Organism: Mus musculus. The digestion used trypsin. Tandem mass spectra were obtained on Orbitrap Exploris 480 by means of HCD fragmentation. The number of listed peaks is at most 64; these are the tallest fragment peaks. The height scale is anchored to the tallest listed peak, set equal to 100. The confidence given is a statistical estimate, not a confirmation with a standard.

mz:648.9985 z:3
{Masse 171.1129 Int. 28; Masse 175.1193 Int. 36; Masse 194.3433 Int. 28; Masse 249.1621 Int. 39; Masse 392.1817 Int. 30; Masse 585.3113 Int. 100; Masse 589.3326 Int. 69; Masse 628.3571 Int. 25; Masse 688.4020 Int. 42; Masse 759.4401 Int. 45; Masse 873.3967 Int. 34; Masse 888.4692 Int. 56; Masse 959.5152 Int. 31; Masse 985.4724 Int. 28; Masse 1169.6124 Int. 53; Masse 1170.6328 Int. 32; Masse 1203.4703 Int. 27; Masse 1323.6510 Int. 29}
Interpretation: MEVDRQNLAEAVTLAER (good, 90%)
PTMs: none
Elemental formula: C80H137N25O29S
Matched intensity: 60%
Protein match: Golgin subfamily A member 5 (Golga5, Q9QYE6)
Taxon: Mus musculus
Measured neutral mass: 1943.974 Da
Stretches of unproven order: M1-N7, A9-E10, T13-E16
Marked peaks:
171.1129 → int AV
175.1193 → y1
585.3113 → y11-NH3^2
589.3326 → y5
688.4020 → y6
759.4401 → y7
873.3967 → b7
959.5152 → y9
1169.6124 → y11-NH3